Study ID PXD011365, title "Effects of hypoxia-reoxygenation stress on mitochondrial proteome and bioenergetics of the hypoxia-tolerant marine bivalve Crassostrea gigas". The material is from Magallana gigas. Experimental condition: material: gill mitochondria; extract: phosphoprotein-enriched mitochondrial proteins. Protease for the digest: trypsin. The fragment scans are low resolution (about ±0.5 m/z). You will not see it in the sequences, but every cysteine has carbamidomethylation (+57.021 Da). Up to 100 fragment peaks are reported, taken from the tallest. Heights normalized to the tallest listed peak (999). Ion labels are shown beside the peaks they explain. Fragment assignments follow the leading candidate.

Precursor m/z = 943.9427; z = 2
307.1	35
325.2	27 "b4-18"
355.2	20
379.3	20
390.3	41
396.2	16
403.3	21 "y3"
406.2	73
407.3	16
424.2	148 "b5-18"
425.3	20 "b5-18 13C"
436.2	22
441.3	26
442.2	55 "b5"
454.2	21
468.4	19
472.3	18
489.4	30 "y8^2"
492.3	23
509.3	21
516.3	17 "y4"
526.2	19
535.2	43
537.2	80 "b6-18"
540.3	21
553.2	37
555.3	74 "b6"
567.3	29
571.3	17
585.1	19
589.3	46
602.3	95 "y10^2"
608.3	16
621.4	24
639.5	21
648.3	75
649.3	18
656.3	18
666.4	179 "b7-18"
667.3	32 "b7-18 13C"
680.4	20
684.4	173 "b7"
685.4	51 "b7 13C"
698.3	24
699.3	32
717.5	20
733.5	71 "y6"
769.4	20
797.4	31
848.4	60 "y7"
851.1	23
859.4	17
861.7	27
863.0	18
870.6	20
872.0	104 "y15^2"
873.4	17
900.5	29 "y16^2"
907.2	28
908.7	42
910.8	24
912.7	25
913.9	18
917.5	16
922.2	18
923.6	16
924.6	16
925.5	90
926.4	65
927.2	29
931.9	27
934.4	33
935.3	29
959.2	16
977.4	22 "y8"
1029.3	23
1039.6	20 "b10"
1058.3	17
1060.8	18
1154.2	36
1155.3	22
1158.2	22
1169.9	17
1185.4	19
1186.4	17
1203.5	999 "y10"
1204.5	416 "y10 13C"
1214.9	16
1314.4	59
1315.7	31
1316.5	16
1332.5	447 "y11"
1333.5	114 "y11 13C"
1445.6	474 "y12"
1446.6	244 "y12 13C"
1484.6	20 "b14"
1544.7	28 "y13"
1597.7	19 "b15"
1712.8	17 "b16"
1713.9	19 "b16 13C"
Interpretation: SGPTVIEPEEDGCIIDR (confidence 99%)
Modified residues: only the fixed ones
Molecular formula: C78H127N21O31S
Theoretical neutral mass: 1885.8728 Da
Intensity explained: 69%
Backbone bonds with an ion: 13 of 16